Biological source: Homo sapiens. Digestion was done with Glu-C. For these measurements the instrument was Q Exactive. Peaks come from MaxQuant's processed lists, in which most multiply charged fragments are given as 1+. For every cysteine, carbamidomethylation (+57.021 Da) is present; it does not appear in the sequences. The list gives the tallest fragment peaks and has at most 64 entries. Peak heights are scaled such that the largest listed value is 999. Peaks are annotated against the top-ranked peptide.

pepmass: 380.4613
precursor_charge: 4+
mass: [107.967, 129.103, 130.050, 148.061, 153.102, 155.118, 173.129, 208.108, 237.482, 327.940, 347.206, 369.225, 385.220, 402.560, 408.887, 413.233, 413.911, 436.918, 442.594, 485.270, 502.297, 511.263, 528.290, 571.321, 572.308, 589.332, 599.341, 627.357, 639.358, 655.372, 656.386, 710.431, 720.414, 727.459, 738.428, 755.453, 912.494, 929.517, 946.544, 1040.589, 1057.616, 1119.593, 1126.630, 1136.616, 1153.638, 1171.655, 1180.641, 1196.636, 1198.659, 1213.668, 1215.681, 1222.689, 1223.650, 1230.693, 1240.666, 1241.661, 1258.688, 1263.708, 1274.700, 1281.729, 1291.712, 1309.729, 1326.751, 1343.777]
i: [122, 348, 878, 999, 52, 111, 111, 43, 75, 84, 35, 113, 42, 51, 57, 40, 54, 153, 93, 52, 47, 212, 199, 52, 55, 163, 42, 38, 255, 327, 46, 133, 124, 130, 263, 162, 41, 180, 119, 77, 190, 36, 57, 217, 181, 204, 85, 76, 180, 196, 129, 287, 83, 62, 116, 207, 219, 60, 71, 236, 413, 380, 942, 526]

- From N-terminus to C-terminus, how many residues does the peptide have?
  The peptide has 13 residues.

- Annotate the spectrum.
  130.05 (y1-H2O) | 148.06 (y1) | 369.23 (b6-H2O++) | 413.23 (b7-NH3++) | 511.26 (b4-NH3) | 528.29 (b4) | 572.31 (y5-H2O) | 639.36 (b5-NH3) | 656.39 (b5) | 727.46 (a6) | 738.43 (b6-NH3) | 755.45 (b6) | 912.49 (b8-NH3) | 929.52 (b8) | 1040.59 (b9-NH3) | 1057.62 (b9) | 1153.64 (b10-H2O) | 1171.66 (b10) | 1230.69 (a11) | 1240.67 (b11-H2O) | 1241.66 (b11-NH3) | 1258.69 (b11)

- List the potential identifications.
  KQRDKVSSKNSLE - 99%

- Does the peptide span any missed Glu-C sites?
  Missed cleavages: none.